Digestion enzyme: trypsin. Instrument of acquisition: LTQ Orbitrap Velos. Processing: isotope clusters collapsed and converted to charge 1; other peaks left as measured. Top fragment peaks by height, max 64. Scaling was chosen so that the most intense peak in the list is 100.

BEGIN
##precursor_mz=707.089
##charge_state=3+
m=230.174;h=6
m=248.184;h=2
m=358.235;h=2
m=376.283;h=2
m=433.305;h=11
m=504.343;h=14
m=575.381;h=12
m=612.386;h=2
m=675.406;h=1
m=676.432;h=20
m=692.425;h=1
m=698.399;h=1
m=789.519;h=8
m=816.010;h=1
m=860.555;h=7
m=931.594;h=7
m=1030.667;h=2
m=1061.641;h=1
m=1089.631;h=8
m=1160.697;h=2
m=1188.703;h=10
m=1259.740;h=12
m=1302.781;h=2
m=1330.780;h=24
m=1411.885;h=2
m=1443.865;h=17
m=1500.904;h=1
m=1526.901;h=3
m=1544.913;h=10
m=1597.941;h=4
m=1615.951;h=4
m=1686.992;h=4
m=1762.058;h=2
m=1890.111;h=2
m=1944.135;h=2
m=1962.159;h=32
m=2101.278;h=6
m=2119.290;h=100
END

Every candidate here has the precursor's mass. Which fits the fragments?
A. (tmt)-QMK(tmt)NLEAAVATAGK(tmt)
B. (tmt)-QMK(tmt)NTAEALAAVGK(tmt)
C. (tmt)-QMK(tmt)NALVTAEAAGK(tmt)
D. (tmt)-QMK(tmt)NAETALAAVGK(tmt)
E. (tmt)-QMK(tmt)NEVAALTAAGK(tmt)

(tmt)-QMK(tmt)NEVAALTAAGK(tmt), labeled E.

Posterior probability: 99%
Peak assignments: 376.283 y1, 433.305 y2, 504.343 y3, 575.381 y4, 676.432 y5, 789.519 y6, 860.555 y7, 931.594 y8, 1030.667 y9, 816.010 y12++, 1762.058 y13, 358.235 b1, 1089.631 b5, 1188.703 b6, 1259.740 b7, 1330.780 b8, 1443.865 b9, 1544.913 b10, 1615.951 b11, 1686.992 b12, 1526.901 b10-H2O, 1597.941 b11-H2O, 1061.641 a5, 1302.781 a8, 2119.290 prec, 230.174 intact tag